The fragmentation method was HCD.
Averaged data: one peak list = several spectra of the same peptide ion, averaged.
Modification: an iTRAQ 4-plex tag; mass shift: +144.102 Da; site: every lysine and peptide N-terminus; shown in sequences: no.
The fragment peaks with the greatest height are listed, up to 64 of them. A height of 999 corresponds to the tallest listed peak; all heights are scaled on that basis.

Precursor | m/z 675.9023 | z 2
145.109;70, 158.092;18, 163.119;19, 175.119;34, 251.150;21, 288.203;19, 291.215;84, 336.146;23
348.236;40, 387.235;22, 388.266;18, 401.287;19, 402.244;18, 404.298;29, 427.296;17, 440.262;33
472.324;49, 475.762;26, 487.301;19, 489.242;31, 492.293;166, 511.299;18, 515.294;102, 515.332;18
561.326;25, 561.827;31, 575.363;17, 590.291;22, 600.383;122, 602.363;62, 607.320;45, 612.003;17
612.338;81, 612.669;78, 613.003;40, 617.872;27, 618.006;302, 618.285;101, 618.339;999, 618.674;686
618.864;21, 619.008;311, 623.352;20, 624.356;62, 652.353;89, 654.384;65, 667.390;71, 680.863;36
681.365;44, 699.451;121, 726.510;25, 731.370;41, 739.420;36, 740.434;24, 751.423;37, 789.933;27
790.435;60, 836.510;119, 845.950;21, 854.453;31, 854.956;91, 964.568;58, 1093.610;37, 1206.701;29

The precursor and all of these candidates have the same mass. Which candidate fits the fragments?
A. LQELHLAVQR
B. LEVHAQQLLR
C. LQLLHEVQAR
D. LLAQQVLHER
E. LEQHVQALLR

E, i.e. LEQHVQALLR.

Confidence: 99%
Fragment matches: 145.109 intact tag, 158.092 y1-NH3, 175.119 y1, 288.203 y2, 387.235 b2, 401.287 y3, 472.324 y4, 475.762 b7++, 487.301 a3, 515.294 b3, 600.383 y5, 624.356 a4, 652.353 b4, 667.390 precursor-NH3++, 699.451 y6, 751.423 b5, 836.510 y7, 964.568 y8, 1093.610 y9